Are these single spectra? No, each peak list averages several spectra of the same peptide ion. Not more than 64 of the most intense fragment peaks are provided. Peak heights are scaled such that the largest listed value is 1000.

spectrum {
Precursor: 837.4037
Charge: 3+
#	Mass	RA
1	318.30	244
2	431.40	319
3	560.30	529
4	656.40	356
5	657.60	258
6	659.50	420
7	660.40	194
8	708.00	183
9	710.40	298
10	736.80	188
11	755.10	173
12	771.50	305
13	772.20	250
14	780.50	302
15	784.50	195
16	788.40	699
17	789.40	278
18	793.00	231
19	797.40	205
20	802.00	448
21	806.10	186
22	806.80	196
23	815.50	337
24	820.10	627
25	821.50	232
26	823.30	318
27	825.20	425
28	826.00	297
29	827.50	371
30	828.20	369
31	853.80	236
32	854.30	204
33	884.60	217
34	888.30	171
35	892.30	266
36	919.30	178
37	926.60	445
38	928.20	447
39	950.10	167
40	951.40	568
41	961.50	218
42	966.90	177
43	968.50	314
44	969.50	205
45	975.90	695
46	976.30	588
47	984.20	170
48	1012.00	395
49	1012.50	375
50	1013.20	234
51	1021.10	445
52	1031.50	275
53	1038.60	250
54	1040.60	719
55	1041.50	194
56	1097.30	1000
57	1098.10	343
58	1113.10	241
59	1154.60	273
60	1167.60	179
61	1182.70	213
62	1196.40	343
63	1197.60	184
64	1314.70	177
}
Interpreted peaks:
318.30  y_3 +NGK
431.40  y_4 +I
560.30  y_5 +E
659.50  y_6 +V
788.40  y_7 +E
951.40  y_8 +Y
1038.60  y_9 +S
1167.60  y_10 +E
1314.70  y_11 +M[+15.9949]
772.20  y_13^2 +EV
892.30  y_15^2 +IQ
928.20  y_16^2 +A
1021.10  y_18^2 +GE
656.40  b_6
968.50  b_9 +AIQ
736.80  b_13^2
780.50  b_14^2 +S
926.60  b_16^2 +YE
975.90  b_17^2 +V
1040.60  b_18^2 +E
1097.30  b_19^2 +I
1182.70  b_21^2 +NG
710.40  b_7-NH3
966.90  b_17-H2O^2
1031.50  b_18-H2O^2
660.40  y_6+i
789.40  y_7+i
969.50  b_9+i
Matches:
* LNEIGEAIQEVM[+15.9949]ESYEVEINGK 99%
Molecular formula: C107H172N26O41S
Monoisotopic mass: 2509.1894 Da
Backbone bonds with an ion: 14 of 21
Source protein: Methionine aminopeptidase 2 (fma2, O60085)
Species: Schizosaccharomyces pombe
Residues the ladder does not order: L1-I4, G5-E6, I8-Q9, E10-V11, N20-G21

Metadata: In terms of species, the sample is from Schizosaccharomyces pombe. Fragmentation: CID. Fragments were measured at unit resolution, so match them within 0.5 m/z.